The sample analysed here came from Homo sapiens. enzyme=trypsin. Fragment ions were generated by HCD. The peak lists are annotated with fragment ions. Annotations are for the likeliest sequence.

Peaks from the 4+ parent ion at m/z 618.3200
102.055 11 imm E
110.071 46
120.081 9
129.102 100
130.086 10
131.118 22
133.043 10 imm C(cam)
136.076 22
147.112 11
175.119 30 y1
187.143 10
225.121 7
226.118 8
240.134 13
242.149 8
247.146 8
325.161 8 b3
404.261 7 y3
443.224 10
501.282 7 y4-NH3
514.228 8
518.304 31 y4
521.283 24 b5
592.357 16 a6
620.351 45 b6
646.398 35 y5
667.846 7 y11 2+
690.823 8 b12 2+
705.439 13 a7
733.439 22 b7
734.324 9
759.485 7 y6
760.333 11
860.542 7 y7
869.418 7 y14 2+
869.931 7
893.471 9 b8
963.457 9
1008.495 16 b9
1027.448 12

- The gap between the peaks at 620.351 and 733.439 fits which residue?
  Spacing 113.088 -> leucine or isoleucine (L/I), residue mass 113.084.

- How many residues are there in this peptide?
  21 residues.

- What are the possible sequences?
  (pyro)-QGRPVVIC(cam)DKEDTETIKNTKR (confidence 0.90)

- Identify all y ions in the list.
  y1, y3, y4, y5, y6, y7, y11 and y14.

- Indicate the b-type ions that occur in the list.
  b3, b5, b6, b7, b8, b9 and b12.

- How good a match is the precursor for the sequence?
  Since the calculated m/z is 618.3234, the error works out to -5.5 ppm.

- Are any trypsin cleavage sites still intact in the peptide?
  The missed-cleavage count is 3, with no cut after K10, K17 and K20.